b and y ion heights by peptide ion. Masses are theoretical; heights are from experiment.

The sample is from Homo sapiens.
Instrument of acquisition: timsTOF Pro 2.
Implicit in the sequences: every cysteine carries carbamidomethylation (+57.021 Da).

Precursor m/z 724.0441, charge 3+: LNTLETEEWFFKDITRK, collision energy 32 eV
- 1240.684 | 53 y9
- 921.475 | 100 y14(2+)
- 864.933 | 71 y13(2+)
- 800.412 | 26 y12(2+)
- 749.888 | 24 y11(2+)
- 620.846 | 48 y9(2+)
- 527.806 | 44 y8(2+)
- 329.182 | 40 b3

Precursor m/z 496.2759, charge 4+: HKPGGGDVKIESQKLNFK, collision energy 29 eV
- 1234.715 | 49 y10
- 993.536 | 24 y8
- 864.494 | 90 y7
- 810.441 | 56 y15(2+)
- 777.462 | 14 y6
- 748.374 | 77 b8
- 667.396 | 47 y11(2+)
- 649.403 | 11 y5
- 649.305 | 11 b7
- 617.861 | 29 y10(2+)
- 553.814 | 53 y9(2+)
- 534.278 | 83 b6
- 521.308 | 55 y4
- 438.738 | 87 b9(2+)
- 432.751 | 52 y7(2+)
- 408.224 | 100 y3
- 374.690 | 66 b8(2+)
- 325.156 | 52 b7(2+)
- 294.181 | 11 y2
- 266.161 | 23 b2

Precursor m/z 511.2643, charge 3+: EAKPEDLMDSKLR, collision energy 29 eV
- 1106.551 | 12 y9
- 862.482 | 72 y7
- 783.388 | 56 b7
- 749.397 | 100 y6
- 670.304 | 23 b6
- 666.353 | 47 y11(2+)
- 618.357 | 66 y5
- 602.306 | 32 y10(2+)
- 553.779 | 81 y9(2+)
- 515.232 | 13 b9(2+)
- 503.330 | 77 y4
- 457.718 | 42 b8(2+)
- 416.298 | 49 y3
- 375.202 | 34 y6(2+)
- 288.203 | 71 y2

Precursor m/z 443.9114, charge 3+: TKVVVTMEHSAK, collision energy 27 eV
- 902.440 | 60 y8
- 803.372 | 89 y7
- 759.443 | 10 b7
- 702.324 | 100 y6
- 628.403 | 17 b6
- 571.283 | 76 y5
- 550.792 | 8 y10(2+)
- 527.355 | 31 b5
- 451.724 | 26 y8(2+)
- 442.241 | 61 y4
- 428.287 | 47 b4
- 402.189 | 50 y7(2+)
- 329.218 | 31 b3
- 314.705 | 63 b6(2+)
- 305.182 | 41 y3

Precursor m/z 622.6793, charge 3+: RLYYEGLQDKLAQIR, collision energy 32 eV
- 1141.669 | 18 y10
- 1138.553 | 8 b9
- 1023.526 | 23 b8
- 971.563 | 48 y8
- 895.467 | 25 b7
- 846.459 | 18 b14(2+)
- 843.505 | 83 y7
- 798.923 | 32 y13(2+)
- 782.383 | 100 b6
- 728.478 | 60 y6
- 725.888 | 10 b12(2+)
- 725.362 | 17 b5
- 717.391 | 18 y12(2+)
- 690.370 | 32 b11(2+)
- 600.383 | 58 y5
- 596.319 | 25 b4
- 571.338 | 55 y10(2+)
- 487.299 | 79 y4
- 486.285 | 60 y8(2+)
- 448.237 | 23 b7(2+)
- 433.256 | 24 b3
- 422.256 | 90 y7(2+)
- 416.262 | 37 y3
- 391.695 | 26 b6(2+)
- 364.742 | 62 y6(2+)
- 270.192 | 20 b2

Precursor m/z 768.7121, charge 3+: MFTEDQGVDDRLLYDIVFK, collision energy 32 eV
- 1087.044 | 82 y18(2+)
- 1023.409 | 15 b9
- 1013.510 | 88 y17(2+)
- 1005.977 | 15 b17(2+)
- 962.986 | 10 y16(2+)
- 899.901 | 39 b15(2+)
- 898.465 | 58 y15(2+)
- 897.508 | 20 y7
- 840.951 | 58 y14(2+)
- 784.424 | 34 y6
- 776.922 | 32 y13(2+)
- 704.314 | 15 b12(2+)
- 698.877 | 39 y11(2+)
- 641.364 | 45 y10(2+)
- 624.233 | 8 b5
- 509.206 | 15 b4
- 506.334 | 43 y4
- 393.250 | 16 y3
- 380.164 | 100 b3
- 294.181 | 42 y2
- 279.116 | 74 b2

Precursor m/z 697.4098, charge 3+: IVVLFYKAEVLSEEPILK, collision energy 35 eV
- 1227.683 | 14 y11
- 1162.687 | 52 b10
- 1156.646 | 54 y10
- 1063.619 | 14 b9
- 1027.603 | 28 y9
- 939.535 | 48 y16(2+)
- 928.535 | 68 y8
- 833.459 | 48 y14(2+)
- 815.451 | 29 y7
- 759.924 | 76 y13(2+)
- 728.419 | 35 y6
- 678.393 | 100 y12(2+)
- 599.376 | 91 y5
- 470.334 | 27 y4
- 312.228 | 95 b3
- 213.160 | 52 b2

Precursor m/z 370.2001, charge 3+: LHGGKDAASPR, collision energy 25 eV
- 858.443 | 18 y9
- 744.400 | 7 y7
- 616.305 | 52 y6
- 501.278 | 100 y5
- 498.254 | 23 y10(2+)
- 430.241 | 43 y4
- 401.214 | 20 y8(2+)
- 359.204 | 28 y3
- 272.172 | 50 y2

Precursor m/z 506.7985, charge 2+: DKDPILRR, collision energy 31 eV
- 769.468 | 39 y6
- 682.377 | 33 b6
- 654.441 | 100 y5
- 569.293 | 55 b5
- 557.388 | 70 y4
- 456.209 | 22 b4
- 444.304 | 70 y3
- 359.156 | 80 b3
- 331.220 | 57 y2
- 244.129 | 32 b2

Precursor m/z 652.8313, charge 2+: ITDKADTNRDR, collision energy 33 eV
- 1130.544 | 10 b10
- 847.402 | 24 y7
- 745.373 | 12 b7
- 661.338 | 9 y5
- 644.325 | 100 b6
- 529.298 | 51 b5

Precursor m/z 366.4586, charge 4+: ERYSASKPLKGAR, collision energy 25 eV
- 822.410 | 18 b7
- 769.504 | 23 y7
- 641.409 | 32 y6
- 607.283 | 15 b5
- 544.357 | 67 y5
- 536.246 | 28 b4
- 507.806 | 31 y10(2+)
- 431.272 | 100 y4
- 321.208 | 29 y6(2+)
- 303.178 | 32 y3
- 286.151 | 46 b2
- 246.156 | 17 y2

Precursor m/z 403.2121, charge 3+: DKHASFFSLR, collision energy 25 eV
- 827.441 | 40 y7
- 669.372 | 61 y5
- 539.257 | 73 b5
- 522.303 | 51 y4
- 517.259 | 29 b9(2+)
- 460.717 | 55 b8(2+)
- 452.225 | 49 b4
- 381.188 | 37 b3
- 375.235 | 100 y3
- 343.666 | 22 b6(2+)
- 288.203 | 38 y2
- 244.129 | 92 b2